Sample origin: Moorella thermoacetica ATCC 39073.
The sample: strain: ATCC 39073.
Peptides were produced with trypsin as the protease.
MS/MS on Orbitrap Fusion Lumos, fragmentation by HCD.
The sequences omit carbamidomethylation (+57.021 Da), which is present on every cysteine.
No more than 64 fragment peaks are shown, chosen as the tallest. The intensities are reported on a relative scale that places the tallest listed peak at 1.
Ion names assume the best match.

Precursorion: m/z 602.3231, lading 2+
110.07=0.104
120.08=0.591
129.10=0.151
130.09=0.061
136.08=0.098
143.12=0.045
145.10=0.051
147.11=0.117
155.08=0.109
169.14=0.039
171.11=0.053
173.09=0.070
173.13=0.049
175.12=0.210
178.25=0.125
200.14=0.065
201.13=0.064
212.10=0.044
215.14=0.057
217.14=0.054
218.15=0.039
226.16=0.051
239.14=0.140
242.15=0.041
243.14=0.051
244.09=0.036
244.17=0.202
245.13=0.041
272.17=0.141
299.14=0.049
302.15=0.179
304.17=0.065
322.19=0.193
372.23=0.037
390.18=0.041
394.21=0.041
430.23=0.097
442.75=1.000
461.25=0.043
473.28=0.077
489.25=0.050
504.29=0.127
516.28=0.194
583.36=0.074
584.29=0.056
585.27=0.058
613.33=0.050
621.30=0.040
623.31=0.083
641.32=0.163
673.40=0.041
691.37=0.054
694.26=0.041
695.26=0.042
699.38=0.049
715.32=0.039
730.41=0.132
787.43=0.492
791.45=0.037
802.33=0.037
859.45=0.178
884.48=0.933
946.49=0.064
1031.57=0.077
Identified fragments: y1 (147.11), y2 (244.17), y4 (372.23), y5 (473.28), y7 (673.40), y8 (730.41), y9 (787.43), y9++ (394.21), y10 (884.48), y10++ (442.75), y11 (1031.57), y11++ (516.28), b2 (173.09), y1-H2O (129.10), y1-NH3 (130.09), y2-H2O (226.16), b2-H2O (155.08), b3-H2O (302.15), a2 (145.10), int(SI-CO) (173.13), int(SI) (201.13), int(PGG) (212.10), int(IT) (215.14), int(FP-CO) (217.14), int(FP) (245.13), imm F (120.08)
First choice: ATFPGGSITGAPK (near certain)
Modifications: none
Calculated monoisotopic mass: 1202.6295 Da
Share of listed intensity explained: 63%
Backbone bonds with an ion: 9 of 12
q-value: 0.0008
Precursor neutral mass: 1202.632 Da
Order not shown by the fragments: A1-T2, S7-I8, G10-A11